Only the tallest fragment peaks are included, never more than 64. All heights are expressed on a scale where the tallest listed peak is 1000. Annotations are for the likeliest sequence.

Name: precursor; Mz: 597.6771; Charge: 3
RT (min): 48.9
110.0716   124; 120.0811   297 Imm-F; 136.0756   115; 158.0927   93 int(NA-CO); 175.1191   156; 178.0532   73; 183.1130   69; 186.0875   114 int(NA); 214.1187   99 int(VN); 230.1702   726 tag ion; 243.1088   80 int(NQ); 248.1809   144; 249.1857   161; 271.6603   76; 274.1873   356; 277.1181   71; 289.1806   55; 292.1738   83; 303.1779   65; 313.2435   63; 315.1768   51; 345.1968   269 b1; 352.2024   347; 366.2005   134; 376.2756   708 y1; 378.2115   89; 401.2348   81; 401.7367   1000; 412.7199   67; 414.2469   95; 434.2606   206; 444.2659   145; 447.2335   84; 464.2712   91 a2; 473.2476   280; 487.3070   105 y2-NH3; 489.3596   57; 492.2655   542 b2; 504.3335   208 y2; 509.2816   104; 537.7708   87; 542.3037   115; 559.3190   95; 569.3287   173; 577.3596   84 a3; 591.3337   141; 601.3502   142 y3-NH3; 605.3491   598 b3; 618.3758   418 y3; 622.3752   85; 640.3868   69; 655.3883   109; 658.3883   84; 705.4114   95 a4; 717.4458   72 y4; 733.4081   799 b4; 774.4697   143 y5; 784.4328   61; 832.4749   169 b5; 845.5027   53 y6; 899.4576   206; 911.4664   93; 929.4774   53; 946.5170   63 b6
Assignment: (+229.16)-DFIQVNAGVNQK(+229.16) [99%]
PTMs: a TMT 6/10/11-plex tag on the N-terminus and a TMT 6/10/11-plex tag on K12
Precursor mass error: +0.1 ppm
Backbone bonds with an ion: 11 of 11
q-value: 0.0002
Observed mass: 1790.009 Da
Stretches of unproven order: none

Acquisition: The digestion used trypsin.